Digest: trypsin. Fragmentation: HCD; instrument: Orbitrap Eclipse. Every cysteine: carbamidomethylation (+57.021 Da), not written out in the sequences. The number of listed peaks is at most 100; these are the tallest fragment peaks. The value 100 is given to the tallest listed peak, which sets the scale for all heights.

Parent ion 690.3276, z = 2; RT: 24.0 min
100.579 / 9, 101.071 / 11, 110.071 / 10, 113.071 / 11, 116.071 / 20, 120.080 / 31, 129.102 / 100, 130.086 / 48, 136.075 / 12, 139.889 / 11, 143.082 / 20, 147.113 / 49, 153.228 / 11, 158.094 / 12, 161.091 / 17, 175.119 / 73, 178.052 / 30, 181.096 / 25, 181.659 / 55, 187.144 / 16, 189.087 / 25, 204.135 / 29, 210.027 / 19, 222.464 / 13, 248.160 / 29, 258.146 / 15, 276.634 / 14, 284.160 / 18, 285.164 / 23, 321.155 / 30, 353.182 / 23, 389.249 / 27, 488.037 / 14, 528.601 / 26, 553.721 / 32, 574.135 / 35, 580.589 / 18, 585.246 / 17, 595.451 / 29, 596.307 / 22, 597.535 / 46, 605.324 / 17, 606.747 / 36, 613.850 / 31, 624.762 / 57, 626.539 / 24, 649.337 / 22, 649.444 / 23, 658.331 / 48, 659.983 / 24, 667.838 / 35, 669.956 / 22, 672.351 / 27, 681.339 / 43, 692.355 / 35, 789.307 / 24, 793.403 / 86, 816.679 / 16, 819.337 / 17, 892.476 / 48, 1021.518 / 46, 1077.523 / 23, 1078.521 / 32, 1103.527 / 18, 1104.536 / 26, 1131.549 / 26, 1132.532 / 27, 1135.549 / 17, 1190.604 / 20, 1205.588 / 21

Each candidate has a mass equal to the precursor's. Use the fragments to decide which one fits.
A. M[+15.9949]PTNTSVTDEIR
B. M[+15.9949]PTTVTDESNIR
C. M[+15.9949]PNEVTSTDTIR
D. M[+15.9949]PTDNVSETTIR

(C)
b and y ions matched: 2 for A, 2 for B, 8 for C and 3 for D.

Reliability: 99%
Ion assignments: y1-NH3+ 158.094, y1+ 175.119, b2-CH4SO+ 181.096, y3+ 389.249, y5+ 605.324, precursor-CH4SO++ 658.331, y6+ 692.355, y7+ 793.403, y8+ 892.476, y9+ 1021.518, y10+ 1135.549